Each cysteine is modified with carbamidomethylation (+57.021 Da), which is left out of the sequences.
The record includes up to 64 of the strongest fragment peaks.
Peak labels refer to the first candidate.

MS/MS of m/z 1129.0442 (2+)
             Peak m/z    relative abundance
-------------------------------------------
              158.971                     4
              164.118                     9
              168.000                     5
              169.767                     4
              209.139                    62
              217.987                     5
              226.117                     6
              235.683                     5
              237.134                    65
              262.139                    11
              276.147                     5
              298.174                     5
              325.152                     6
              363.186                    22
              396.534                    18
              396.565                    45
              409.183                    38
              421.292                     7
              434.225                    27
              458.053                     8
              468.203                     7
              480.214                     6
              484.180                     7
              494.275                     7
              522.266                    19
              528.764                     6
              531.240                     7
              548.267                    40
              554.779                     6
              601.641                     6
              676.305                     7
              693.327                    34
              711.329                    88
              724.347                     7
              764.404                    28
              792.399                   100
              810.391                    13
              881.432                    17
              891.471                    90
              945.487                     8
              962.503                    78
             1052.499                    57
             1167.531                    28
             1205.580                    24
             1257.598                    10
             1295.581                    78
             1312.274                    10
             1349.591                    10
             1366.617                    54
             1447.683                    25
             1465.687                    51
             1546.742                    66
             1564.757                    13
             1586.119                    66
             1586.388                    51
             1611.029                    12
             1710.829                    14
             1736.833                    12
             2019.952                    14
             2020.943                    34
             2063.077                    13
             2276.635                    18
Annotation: 262.14 [y2]; 363.19 [y3]; 434.23 [y4]; 548.27 [y5]; 711.33 [y6]; 810.39 [y7]; 881.43 [y8]; 1052.50 [y10]; 1167.53 [y11]; 1295.58 [y13]; 1366.62 [y14]; 1465.69 [y15]; 1564.76 [y16]; 2020.94 [y21]; 237.13 [b2]; 409.18 [b4]; 522.27 [b5]; 693.33 [b7]; 792.40 [b8]; 891.47 [b9]; 962.50 [b10]; 1205.58 [b13]; 1447.68 [b16]; 724.35 [b16++]; 1546.74 [b17]; 531.24 [y5-NH3]; 1349.59 [y14-NH3]; 276.15 [b3-H2O]; 676.31 [b7-NH3]; 945.49 [b10-NH3]; 209.14 [a2]; 764.40 [a8]
Suggested sequence: HVGDLGNVVAGADGNAVYNATDK
How sure: 99%
PTMs: none
Mass error: -1.4 ppm
Explained intensity: 76%
Cleavages seen: 16 of 22
Neutral mass: 2256.074 Da
Order taken from the database: H1-V2, G3-D4, G6-N7, G11-A12, G14-N15, D22-K23

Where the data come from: Taxonomy: Schistosoma mansoni. Experimental condition: material: esophageal fragment of adult worm; time: adult, 45 days after mouse infection. Proteolysis was carried out with trypsin. Run on Q Exactive HF.